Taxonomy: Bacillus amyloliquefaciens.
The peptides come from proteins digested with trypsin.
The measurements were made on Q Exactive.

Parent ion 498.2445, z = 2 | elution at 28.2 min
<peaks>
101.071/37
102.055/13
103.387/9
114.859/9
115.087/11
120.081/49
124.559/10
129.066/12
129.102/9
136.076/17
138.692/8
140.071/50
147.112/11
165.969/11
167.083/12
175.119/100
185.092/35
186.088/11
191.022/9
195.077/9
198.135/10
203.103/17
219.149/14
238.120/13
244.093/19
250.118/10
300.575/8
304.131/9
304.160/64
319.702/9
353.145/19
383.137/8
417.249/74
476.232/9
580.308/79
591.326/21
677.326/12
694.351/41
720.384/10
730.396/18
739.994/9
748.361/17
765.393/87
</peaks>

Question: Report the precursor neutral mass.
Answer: Evaluating 2 × (m/z − 1.00728) gives 994.474 Da.

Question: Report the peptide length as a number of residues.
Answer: The peptide is 8 residues long.

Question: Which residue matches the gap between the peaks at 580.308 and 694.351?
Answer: With a residue mass of 114.043, asparagine (N) matches the gap of 114.043.

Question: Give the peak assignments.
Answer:
175.119,y1 +R
304.160,y2 +E
417.249,y3 +L
580.308,y4 +Y
694.351,y5 +N
765.393,y6 +A
677.326,y5-NH3
748.361,y6-NH3
102.055,a1
203.103,a2
186.088,AN internal
136.076,imm(Y)

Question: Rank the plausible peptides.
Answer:
#1 ETANYLER (0.99)

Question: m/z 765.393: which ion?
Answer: m/z 765.393: y6, the last 6 residues (ANYLER), charge 1+.

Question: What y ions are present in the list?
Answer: y1, y2, y3, y4, y5 and y6.